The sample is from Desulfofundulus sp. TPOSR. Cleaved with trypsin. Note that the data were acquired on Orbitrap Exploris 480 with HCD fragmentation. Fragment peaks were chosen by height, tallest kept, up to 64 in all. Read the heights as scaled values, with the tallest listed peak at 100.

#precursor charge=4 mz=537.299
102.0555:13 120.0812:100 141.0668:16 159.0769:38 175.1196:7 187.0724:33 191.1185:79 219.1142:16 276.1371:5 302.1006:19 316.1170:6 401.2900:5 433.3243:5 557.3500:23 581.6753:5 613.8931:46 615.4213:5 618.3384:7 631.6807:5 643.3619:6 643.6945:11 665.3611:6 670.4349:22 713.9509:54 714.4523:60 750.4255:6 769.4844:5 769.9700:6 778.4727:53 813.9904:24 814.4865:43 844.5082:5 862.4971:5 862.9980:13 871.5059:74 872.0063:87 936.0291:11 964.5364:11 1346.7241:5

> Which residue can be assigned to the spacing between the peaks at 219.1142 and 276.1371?
The distance between the peaks is 57.0229, which fits the residue mass of glycine (G), 57.0215.

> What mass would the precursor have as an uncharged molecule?
2145.167 Da, obtained as 4 × (m/z − 1.00728).

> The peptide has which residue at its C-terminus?
Arginine [R].

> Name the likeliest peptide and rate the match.
1) AFGEDAESLLLRWKELIR: 99%

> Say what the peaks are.
ion	m/z
E immonium	102.0555
F immonium	120.0812
int GE-CO	159.0769
y(1)	175.1196
int GE	187.0724
a(2)	191.1185
b(2)	219.1142
b(3)	276.1371
int GED	302.1006
int EDA	316.1170
y(3)	401.2900
y(8)++	557.3500
y(9)++	613.8931
y(16)+++	643.3619
y(16)+++ 13C	643.6945
y(10)++	670.4349
y(11)++	713.9509
y(11)++ 13C	714.4523
y(12)++	778.4727
y(13)++	813.9904
y(13)++ 13C	814.4865
y(6)	844.5082
y(14)-H2O++	862.4971
y(14)-NH3++	862.9980
y(14)++	871.5059
y(14)++ 13C	872.0063
y(15)++	936.0291
y(16)++	964.5364

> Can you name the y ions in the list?
y1, y3, y6, y8, y9, y10, y11, y12, y13, y14, y15 and y16.